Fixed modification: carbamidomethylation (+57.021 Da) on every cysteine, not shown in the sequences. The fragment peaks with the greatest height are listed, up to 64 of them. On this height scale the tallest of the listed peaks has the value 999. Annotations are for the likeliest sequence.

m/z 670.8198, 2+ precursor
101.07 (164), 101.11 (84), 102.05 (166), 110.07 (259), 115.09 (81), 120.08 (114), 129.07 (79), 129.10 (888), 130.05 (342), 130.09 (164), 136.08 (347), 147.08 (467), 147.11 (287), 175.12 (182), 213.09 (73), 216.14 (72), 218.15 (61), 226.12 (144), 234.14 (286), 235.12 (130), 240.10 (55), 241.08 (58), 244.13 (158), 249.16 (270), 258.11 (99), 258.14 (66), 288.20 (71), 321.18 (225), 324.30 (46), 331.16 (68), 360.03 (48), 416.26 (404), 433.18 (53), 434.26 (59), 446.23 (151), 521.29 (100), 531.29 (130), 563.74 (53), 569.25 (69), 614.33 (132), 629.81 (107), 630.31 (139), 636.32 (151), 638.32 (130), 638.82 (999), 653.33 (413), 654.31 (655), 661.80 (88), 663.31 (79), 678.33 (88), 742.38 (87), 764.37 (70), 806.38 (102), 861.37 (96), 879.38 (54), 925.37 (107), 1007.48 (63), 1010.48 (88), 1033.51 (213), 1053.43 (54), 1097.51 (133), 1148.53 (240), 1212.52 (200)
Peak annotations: 175.12 (y1), 288.20 (y2), 416.26 (y3), 531.29 (y4), 678.33 (y5), 806.38 (y6), 1010.48 (y8), 1097.51 (y9), 1212.52 (y10), 244.13 (b2), 331.16 (b3), 663.31 (b6), 925.37 (b8), 1053.43 (b9), 742.38 (y6-CH4SO), 1033.51 (y9-CH4SO), 1148.53 (y10-CH4SO), 226.12 (b2-H2O), 861.37 (b8-CH4SO), 101.11 (a1), 216.14 (a2), 638.82 (p-CH4SO^2+), 661.80 (p-H2O^2+), 101.07 (imm(Q)), 120.08 (imm(F))
Proposed sequence: KDSGFQM(+15.99)N(+0.98)QLR [98%]
Mods: oxidation on M7 and deamidation on N8
Theoretical neutral mass: 1339.6191 Da
Matched intensity: 38%
Backbone bonds with an ion: 9 of 10
Protein: Serotransferrin (TF, P02787)
Location: 122-132
Protein's organism: Homo sapiens
Observed mass: 1339.625 Da

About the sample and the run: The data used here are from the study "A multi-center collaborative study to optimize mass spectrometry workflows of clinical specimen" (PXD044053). The origin of the sample is Homo sapiens. Protein cleavage by trypsin. Note that fragmentation was by HCD.